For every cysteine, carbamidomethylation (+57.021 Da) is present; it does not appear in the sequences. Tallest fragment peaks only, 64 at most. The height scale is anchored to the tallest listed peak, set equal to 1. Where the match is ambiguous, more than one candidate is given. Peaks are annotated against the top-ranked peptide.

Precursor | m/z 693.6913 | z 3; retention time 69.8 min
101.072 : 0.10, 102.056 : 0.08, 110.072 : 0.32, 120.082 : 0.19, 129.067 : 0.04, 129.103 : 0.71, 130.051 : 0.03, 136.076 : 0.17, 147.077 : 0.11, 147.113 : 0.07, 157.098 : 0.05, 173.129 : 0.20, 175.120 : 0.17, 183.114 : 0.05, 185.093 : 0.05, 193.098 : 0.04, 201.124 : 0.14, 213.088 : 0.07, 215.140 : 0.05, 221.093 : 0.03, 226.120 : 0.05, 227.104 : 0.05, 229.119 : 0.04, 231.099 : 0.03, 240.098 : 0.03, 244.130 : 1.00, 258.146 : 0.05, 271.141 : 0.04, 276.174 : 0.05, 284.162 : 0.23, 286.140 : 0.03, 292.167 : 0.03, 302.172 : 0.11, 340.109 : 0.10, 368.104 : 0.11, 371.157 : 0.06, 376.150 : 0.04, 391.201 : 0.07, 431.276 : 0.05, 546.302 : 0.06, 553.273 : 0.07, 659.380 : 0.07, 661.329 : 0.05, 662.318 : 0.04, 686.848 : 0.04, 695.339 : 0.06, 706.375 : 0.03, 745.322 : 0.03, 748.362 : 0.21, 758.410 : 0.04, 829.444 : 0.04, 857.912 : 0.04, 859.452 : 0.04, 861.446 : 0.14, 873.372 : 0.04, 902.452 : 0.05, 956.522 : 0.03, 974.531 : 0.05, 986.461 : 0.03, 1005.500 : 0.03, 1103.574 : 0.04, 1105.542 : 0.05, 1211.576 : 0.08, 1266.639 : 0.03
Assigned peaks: 110.072 Imm-H | 748.362 y6 | 120.082 Imm-F | 175.120 y1 | 136.076 Imm-Y | 861.446 y7 | 101.072 Imm-Q | 102.056 Imm-E | 553.273 b9 2+ | 546.302 y4 | 431.276 y3 | 661.329 y5 | 276.174 b2 | 1105.542 b9 | 902.452 y15 2+ | 974.531 y8 | 1103.574 y9 | 1266.639 y10 | 956.522 y8-H2O
Leading candidate: FKELSHAYEILSDDQKR
Assignment confidence: confident, 99%
Modified residues: none
Elemental formula: C92H143N25O30
Mass error: +4.2 ppm
Source protein: Type I HSP40 co-chaperone (YDJ1, A0A1D8PSQ3)
Residues: 47-63
Species: Candida albicans
Residues the ladder does not order: F1-K2, E3-A7, Q15-K16

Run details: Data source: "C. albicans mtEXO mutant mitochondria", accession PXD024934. Material from Candida albicans was analysed. Recorded for this sample: material: isolated mitochondria; extract: FASP trypsin digest. Protease used: trypsin. Which instrument and fragmentation? LTQ Orbitrap Elite and HCD.